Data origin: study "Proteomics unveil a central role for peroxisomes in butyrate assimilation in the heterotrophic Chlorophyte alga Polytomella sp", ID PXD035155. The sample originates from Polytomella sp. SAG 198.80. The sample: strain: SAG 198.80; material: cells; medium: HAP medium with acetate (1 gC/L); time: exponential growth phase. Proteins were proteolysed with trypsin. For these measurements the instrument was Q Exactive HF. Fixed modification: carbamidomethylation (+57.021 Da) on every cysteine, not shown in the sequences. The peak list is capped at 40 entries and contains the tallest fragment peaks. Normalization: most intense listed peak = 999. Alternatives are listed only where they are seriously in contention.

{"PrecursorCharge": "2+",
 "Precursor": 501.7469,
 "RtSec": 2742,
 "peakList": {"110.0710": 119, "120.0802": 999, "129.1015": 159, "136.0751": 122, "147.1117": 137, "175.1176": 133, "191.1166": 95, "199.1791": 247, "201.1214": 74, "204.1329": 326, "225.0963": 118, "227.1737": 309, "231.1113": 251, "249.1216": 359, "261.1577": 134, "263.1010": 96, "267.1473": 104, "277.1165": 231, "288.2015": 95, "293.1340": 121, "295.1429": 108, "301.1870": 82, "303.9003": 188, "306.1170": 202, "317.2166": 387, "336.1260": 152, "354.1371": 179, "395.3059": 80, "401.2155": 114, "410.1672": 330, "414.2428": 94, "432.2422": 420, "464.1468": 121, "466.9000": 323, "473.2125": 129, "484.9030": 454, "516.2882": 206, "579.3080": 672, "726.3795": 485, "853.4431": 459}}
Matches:
1) EFFFDLGK (high)
Molecular formula: C50H67N9O13
Calculated mass: 1001.4858 Da
Error: -6.6 ppm
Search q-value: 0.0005
Protein: Cytochrome P450 (PPAR00522_LOCUS15982, A0A7S0VC43)
Position in protein: 553-560
Order not shown by the fragments: E1-F2
Ion assignments: Imm-F (120.08), y1-H2O (129.10), y1 (147.11), y2 (204.13), a2 (249.12), internal FD (263.10), internal FF-CO (267.15), b2 (277.12), internal FF (295.14), y3 (317.22), internal FFD (410.17), y4 (432.24), y5 (579.31), y6 (726.38)